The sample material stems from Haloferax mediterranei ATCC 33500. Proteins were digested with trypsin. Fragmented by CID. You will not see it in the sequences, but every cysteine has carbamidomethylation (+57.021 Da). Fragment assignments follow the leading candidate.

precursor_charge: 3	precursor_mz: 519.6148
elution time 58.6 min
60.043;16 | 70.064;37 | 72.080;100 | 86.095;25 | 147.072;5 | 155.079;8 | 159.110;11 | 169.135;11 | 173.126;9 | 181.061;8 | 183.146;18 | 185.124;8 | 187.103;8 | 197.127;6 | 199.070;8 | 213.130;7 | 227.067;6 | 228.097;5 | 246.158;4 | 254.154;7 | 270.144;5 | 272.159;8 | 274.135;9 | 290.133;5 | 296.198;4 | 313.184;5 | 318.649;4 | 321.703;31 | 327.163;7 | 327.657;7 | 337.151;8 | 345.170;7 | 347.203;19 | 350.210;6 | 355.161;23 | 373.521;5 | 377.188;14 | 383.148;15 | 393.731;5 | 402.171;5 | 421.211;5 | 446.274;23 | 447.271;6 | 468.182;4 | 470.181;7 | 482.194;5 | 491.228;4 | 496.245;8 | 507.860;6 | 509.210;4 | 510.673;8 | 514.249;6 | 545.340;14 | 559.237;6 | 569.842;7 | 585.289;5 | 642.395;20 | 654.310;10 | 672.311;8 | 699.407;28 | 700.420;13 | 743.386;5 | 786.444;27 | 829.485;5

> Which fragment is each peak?
mz,ion
70.06,imm P
72.08,imm V
86.10,imm L/I
169.14,int. PV-CO
197.13,int. PV
227.07,b(2)-H2O
246.16,y(2)
272.16,int. IAS
296.20,int. PVV
313.18,y(6)-NH3^2+
321.70,y(6)^2+
347.20,y(3)
350.21,y(7)^2+
383.15,b(4)-H2O
393.73,y(8)^2+
446.27,y(4)
496.25,b(5)-H2O
514.25,b(5)
545.34,y(5)
569.84,y(12)-H2O^2+
585.29,b(6)
642.40,y(6)
654.31,b(7)-H2O
672.31,b(7)
699.41,y(7)
786.44,y(8)

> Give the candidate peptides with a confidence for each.
EDGVIASVSGPVVTAR
How sure: very high, 99%
Other possibilities: none in contention

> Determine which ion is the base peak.
The ion imm V gives the peak at m/z 72.080; it corresponds to the immonium ion of valine.

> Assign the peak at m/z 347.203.
Peak at m/z 347.203, assigned y(3): the last 3 residues (TAR), charge 1+.